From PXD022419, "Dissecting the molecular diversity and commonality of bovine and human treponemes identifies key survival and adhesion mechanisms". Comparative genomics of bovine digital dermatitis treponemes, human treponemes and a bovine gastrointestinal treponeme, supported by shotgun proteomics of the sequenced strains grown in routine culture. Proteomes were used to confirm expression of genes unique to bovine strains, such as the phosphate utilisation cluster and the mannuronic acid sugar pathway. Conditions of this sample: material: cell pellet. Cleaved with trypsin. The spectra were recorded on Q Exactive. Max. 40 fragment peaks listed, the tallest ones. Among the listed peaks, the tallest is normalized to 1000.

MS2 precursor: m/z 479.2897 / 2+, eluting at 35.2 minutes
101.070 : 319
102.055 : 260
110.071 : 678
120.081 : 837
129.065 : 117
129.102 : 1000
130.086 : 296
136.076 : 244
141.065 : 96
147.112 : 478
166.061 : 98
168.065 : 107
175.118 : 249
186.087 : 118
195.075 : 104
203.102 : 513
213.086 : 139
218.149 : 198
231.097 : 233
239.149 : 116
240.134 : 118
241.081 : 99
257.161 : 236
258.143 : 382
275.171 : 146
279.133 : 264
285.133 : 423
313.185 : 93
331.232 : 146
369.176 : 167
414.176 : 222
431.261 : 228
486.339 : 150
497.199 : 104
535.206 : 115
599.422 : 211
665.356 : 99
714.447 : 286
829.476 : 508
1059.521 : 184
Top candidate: KDDLIVVR
Conf.: 98%
PTMs: none
Molecular formula: C42H76N12O13
Precursor error: -0.7 ppm
Share of listed intensity explained: 16%
Cleavages seen: 5 of 7
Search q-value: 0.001
Measured neutral mass: 956.565 Da
Annotation: y7 at 829.476; y6 at 714.447; y1 at 175.118; y2-NH3 at 257.161; y5 at 599.422; y4 at 486.339